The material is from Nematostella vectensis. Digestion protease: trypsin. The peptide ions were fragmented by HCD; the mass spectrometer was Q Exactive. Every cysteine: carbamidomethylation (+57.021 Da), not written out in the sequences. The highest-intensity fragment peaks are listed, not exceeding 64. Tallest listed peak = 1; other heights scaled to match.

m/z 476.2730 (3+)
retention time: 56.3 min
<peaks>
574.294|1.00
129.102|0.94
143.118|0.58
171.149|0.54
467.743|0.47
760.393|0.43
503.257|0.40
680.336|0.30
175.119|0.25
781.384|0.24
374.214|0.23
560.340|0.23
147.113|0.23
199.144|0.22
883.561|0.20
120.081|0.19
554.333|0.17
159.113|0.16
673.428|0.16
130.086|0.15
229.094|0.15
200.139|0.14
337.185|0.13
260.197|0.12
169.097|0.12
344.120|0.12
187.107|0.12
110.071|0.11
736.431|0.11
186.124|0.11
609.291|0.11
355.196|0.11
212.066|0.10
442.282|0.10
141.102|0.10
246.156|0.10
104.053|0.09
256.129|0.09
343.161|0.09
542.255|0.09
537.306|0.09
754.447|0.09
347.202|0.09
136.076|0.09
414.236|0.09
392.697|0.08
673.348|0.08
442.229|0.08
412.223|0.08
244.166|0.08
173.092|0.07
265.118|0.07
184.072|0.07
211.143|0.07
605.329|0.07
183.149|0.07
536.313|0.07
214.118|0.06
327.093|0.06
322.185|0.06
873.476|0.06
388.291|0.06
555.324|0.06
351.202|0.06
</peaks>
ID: AKPASVLSVAEQAR (confident)
PTMs: none | Elemental formula: C61H107N19O20 | Calculated monoisotopic mass: 1425.7940 Da | Share of listed intensity explained: 33% | Protein: Dolichyl-diphosphooligosaccharide--protein glycosyltransferase subunit 2 (NEMVEDRAFT_v1g245416, A7SI16) | Taxon: Nematostella vectensis | Observed mass: 1425.797 Da | Peptide ends: one end was not made by the enzyme | Order taken from the database: A1-K2, P3-V6
Annotation: y5+ = 574.294, y7+ = 760.393, y4+ = 503.257, y1+ = 175.119, y3+ = 374.214, b6+ = 554.333, b2+ = 200.139, y6++ = 337.185, b8-H2O+ = 736.431, PASV internal = 355.196, y2+ = 246.156, PAS internal = 256.129, b6-NH3+ = 537.306, b8+ = 754.447, y12-H2O++ = 605.329, b6-H2O+ = 536.313, y8+ = 873.476, b4-NH3+ = 351.202